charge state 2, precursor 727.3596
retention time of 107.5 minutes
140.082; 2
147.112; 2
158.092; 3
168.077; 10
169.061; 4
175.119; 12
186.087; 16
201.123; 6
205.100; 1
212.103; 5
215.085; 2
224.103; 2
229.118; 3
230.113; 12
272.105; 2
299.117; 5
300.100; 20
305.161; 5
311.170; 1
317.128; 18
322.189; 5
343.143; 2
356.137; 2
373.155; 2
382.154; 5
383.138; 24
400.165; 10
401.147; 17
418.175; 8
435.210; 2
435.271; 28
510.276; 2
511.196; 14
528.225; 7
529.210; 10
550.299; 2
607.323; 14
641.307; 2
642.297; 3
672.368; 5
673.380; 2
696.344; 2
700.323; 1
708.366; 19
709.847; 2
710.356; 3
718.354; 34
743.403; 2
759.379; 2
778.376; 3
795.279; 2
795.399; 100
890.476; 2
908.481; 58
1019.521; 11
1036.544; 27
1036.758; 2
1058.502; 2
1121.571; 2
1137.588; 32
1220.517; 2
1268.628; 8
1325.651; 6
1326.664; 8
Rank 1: QGMTQISTGDLFR
Confidence: 99%
Not ruled out: none close
Mods: none; Formula: C61H100N18O21S; Matched intensity: 85%; Backbone bonds with an ion: 12 of 12; From protein: Adenylate kinase (adk, P61115); Taxon: Bdellovibrio bacteriovorus; Neutral mass: 1452.705 Da; Order not fixed by the main ion series: none
Peaks accounted for:
- 175.119: y1
- 322.189: y2
- 435.271: y3
- 550.299: y4
- 607.323: y5
- 708.366: y6
- 795.399: y7
- 908.481: y8
- 1036.544: y9
- 1137.588: y10
- 1268.628: y11
- 1325.651: y12
- 186.087: b2
- 317.128: b3
- 418.175: b4
- 305.161: y2-NH3
- 778.376: y7-NH3
- 890.476: y8-H2O
- 1019.521: y9-NH3
- 168.077: b2-H2O
- 169.061: b2-NH3
- 299.117: b3-H2O
- 300.100: b3-NH3
- 400.165: b4-H2O
- 401.147: b4-NH3
- 528.225: b5-H2O
- 529.210: b5-NH3
- 641.307: b6-H2O
- 642.297: b6-NH3
- 158.092: a2
- 718.354: prec-H2O++
- 201.123: int IS
- 212.103: int TQ-H2O
- 229.118: int DL
- 230.113: int TQ
- 1326.664: y12 isotope

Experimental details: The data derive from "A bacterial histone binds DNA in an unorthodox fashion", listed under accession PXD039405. Experimental condition: organism: Bdellovibrio bacteriovorus; material: cells; extract: whole cell extract; method: Q Exactive, HCD, 120 min gradient. Peptides were generated by digestion with trypsin. Precursors were fragmented using HCD.